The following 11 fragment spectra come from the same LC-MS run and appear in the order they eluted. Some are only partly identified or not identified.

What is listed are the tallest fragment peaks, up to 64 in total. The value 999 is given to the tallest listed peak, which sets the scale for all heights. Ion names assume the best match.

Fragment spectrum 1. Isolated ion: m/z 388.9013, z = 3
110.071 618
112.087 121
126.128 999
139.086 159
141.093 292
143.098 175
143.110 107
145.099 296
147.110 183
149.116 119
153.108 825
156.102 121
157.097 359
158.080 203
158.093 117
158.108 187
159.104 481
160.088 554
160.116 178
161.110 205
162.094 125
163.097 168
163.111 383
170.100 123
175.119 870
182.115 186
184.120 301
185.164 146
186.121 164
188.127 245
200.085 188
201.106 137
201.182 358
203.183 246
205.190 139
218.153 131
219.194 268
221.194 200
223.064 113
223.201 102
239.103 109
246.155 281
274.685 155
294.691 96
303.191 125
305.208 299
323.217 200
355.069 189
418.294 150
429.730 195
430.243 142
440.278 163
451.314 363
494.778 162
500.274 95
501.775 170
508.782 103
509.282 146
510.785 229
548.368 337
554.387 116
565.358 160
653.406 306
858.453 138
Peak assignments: none made
Putative peptide: no confident match
Neutral mass: 1163.682 Da

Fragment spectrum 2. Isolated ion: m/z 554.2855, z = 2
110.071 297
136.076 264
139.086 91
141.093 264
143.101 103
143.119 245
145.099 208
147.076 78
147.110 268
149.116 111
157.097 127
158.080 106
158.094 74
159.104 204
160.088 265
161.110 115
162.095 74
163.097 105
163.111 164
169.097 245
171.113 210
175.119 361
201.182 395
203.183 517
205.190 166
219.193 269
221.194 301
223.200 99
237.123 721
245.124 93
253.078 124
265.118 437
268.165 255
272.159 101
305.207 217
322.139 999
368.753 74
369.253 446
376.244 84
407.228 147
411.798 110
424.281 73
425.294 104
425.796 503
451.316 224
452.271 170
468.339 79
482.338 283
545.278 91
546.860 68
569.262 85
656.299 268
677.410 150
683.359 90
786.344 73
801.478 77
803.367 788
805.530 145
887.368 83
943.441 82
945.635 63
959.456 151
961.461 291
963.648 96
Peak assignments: 175.119 is y1, 569.262 is y5, 656.299 is y6, 683.359 is b4, 158.094 is y1-NH3, 245.124 is y2-NH3, 424.281 is a1, 545.278 is prec-H2O++, 136.076 is imm(Y)
Putative peptide: (itraq8)-FSGSYSR [75%]; or something else [25%]
Neutral mass: 1106.556 Da

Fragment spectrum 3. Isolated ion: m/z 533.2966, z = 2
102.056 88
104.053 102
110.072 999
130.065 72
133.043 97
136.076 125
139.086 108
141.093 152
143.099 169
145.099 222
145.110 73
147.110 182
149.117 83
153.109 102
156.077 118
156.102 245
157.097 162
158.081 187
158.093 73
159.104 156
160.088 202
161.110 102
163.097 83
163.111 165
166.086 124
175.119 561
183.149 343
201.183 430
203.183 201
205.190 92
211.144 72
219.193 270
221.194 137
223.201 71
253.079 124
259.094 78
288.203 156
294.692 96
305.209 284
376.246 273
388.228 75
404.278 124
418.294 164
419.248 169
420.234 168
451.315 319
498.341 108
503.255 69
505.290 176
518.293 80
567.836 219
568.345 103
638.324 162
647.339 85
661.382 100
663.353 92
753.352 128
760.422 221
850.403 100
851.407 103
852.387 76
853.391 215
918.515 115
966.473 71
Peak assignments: none made
Putative peptide: no confident match
Neutral mass: 1064.579 Da

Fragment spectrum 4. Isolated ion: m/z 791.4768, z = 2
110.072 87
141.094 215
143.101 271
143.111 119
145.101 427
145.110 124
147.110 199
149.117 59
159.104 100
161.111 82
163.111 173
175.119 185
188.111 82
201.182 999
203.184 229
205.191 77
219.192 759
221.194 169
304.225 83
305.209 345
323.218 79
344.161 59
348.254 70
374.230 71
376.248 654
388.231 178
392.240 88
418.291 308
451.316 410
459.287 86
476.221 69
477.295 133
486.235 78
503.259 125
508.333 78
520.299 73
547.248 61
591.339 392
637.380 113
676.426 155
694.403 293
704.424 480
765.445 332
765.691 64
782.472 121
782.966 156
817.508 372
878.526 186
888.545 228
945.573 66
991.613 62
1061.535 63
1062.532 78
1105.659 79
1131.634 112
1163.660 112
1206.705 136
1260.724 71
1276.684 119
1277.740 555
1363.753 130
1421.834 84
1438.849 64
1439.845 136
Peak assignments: 451.316 is y1, 637.380 is y3, 765.445 is y4, 878.526 is y5, 704.424 is b4, 817.508 is b5, 945.573 is b6, 1131.634 is b8, 782.472 is prec-H2O++, 782.966 is prec-NH3++, 305.209 is whole tag
Putative peptide: (itraq8)-VRSGIQGEK(itraq8) [40%]; or something else [60%]
Neutral mass: 1580.939 Da

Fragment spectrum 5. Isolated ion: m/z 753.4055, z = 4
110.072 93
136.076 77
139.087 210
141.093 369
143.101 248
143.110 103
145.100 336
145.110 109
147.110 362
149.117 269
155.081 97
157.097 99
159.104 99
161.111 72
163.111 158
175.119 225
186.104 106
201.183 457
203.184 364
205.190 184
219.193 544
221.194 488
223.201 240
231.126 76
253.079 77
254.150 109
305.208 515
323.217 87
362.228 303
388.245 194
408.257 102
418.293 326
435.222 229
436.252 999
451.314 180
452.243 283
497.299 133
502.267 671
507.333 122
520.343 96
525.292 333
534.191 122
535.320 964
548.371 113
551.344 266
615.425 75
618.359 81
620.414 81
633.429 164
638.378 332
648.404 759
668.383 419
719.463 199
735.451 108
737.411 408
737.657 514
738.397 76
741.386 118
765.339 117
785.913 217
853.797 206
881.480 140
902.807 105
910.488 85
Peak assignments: 175.119 is y1, 618.359 is y6, 502.267 is y9++, 785.913 is y14++, 668.383 is y15+++, 853.797 is y21+++, 452.243 is b1, 737.411 is prec-CH4SO++++, 737.657 is prec-CH4SO++++ 13C
Putative peptide: (itraq8)-M(ox)PSGSLDK(itraq8)PLIEDNRDGTVSVR [80%]; or something else [20%]
Neutral mass: 3009.593 Da

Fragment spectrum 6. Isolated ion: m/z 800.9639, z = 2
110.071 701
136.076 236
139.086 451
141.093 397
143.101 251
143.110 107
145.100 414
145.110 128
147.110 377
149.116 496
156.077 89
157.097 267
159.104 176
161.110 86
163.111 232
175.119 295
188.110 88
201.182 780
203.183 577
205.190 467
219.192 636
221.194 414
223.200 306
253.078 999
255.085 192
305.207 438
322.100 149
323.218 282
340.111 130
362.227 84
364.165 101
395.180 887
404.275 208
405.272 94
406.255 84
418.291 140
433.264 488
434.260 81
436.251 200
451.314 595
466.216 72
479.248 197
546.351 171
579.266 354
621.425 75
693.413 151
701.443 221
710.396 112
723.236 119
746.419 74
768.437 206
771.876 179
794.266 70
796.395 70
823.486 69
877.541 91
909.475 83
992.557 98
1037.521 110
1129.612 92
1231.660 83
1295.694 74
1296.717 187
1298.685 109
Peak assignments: 451.314 is y1, 621.425 is y3, 436.251 is b1, 796.395 is b5, 909.475 is b6, 1037.521 is b8
Putative peptide: (itraq8)-MGSSELAGIK(itraq8) [70%]; or something else [30%]
Neutral mass: 1599.913 Da

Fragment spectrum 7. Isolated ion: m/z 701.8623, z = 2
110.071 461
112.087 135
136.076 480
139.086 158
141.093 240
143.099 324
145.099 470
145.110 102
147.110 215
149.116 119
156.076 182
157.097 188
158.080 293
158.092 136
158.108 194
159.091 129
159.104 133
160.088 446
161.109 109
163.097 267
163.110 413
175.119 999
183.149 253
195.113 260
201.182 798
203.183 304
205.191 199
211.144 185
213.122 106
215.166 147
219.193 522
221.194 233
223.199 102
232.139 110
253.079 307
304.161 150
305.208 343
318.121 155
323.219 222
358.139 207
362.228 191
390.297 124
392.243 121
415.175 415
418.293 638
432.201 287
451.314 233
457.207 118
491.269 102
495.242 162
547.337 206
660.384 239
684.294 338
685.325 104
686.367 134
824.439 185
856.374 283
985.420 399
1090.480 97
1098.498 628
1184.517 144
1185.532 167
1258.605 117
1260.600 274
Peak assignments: 175.119 is y1, 432.201 is y3, 856.374 is y6, 985.420 is y7, 418.293 is b1, 547.337 is b2, 824.439 is b4, 158.092 is y1-NH3, 318.121 is y2-NH3, 415.175 is y3-NH3, 390.297 is a1, 112.087 is imm(R-NH3), 136.076 is imm(Y)
Putative peptide: (itraq8)-IEYNFPC(cam)R [75%]; or something else [25%]
Neutral mass: 1401.710 Da

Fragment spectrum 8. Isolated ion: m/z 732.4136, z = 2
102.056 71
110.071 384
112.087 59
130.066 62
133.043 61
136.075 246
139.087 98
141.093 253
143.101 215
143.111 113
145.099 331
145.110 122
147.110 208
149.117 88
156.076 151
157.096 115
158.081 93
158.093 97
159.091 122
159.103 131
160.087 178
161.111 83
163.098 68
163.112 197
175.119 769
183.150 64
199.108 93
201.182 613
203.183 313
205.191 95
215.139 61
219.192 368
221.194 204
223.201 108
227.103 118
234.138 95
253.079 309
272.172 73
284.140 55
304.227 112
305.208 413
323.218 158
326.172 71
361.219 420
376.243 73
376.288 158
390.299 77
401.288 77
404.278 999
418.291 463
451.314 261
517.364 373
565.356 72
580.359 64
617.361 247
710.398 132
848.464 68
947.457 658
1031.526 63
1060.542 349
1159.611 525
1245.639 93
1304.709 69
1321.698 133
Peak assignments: 175.119 is y1, 361.219 is y3, 947.457 is y8, 1060.542 is y9, 404.278 is b1, 517.364 is b2, 158.093 is y1-NH3, 376.288 is a1, 112.087 is imm(R-NH3), 159.091 is imm(W)
Putative peptide: (itraq8)-VLPWTSDSVR [50%]; or something else [50%]
Neutral mass: 1462.813 Da

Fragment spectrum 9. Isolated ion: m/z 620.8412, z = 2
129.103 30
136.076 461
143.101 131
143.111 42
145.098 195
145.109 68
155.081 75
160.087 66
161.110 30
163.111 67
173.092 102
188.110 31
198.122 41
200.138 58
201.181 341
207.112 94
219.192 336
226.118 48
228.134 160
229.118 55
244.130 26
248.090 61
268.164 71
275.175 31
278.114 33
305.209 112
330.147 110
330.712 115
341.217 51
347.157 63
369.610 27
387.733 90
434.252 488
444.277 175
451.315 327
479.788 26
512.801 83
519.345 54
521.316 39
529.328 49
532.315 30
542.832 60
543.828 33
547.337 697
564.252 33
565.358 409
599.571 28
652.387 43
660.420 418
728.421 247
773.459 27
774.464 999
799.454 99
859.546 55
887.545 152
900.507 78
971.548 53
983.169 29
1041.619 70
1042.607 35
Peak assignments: none made
Putative peptide: not identified
Neutral mass: 1239.668 Da
A peptide near this m/z would explain some peaks: (itraq8)-EILNLATAYNK(itraq8), charge 3, m/z 620.04; its peaks: 451.315 is y1, 547.337 is b2, 565.358 is y2, 660.420 is b3, 728.421 is y3, 774.464 is b4, 887.545 is b5, 900.507 is y5, 971.548 is y6

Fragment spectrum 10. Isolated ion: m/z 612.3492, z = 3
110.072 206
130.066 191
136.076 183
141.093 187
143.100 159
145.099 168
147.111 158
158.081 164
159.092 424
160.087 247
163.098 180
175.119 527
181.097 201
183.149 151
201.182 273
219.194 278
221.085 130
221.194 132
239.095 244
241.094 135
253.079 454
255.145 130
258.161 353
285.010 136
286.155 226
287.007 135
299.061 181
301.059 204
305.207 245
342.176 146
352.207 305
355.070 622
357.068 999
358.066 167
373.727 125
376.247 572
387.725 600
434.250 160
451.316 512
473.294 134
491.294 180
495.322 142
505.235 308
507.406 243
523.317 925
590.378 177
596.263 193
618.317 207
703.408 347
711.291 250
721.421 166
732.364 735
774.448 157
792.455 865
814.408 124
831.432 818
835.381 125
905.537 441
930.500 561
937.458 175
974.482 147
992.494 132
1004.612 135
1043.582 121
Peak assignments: 175.119 is y1, 505.235 is y4, 618.317 is y5, 732.364 is y6, 831.432 is y7, 930.500 is y8, 1043.582 is y9, 376.247 is b1, 523.317 is b2, 721.421 is b4, 792.455 is b5, 905.537 is b6, 1004.612 is b7, 286.155 is y2-H2O, 814.408 is y7-NH3, 703.408 is b4-H2O, 774.448 is b5-H2O, 495.322 is a2, 342.176 is int. NLN
Putative peptide: (itraq8)-AFPTAIVVNLNSER [99%]
Elemental formula: C75[13C]7H135N22[15N]O24
Neutral mass: 1834.026 Da
Stretches of unproven order: P3-T4, N11-E13

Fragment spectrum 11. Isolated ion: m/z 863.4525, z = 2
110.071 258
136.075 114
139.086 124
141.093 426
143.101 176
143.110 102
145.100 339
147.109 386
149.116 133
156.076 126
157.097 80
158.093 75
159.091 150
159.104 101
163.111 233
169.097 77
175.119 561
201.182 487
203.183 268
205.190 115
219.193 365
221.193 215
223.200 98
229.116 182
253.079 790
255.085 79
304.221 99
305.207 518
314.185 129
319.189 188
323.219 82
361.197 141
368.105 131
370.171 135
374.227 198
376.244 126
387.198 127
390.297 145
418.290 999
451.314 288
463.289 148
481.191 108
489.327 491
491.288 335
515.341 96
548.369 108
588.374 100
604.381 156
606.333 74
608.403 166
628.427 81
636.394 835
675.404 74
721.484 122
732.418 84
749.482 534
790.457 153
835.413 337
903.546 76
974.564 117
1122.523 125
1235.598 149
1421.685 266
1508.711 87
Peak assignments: 175.119 is y1, 387.198 is y3, 835.413 is y7, 1122.523 is y10, 1235.598 is y11, 491.288 is b1, 604.381 is b2, 675.404 is b3, 158.093 is y1-NH3, 370.171 is y3-NH3, 463.289 is a1, 159.091 is imm(W)
Putative peptide: (itraq8)-WLATDGMLFPDR [85%]; or something else [15%]
Elemental formula: C72[13C]7H120N19[15N]O21S
Neutral mass: 1724.890 Da
Stretches of unproven order: T4-D5, G6-F9, P10-D11

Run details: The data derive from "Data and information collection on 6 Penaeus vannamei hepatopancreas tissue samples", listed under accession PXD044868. Sample origin: Penaeus vannamei. Sample details: material: hepatopancreas; treatment: white spot syndrome virus infection; time: 12 h post infection. The enzyme used for digestion was trypsin. For these measurements the instrument was Q Exactive HF.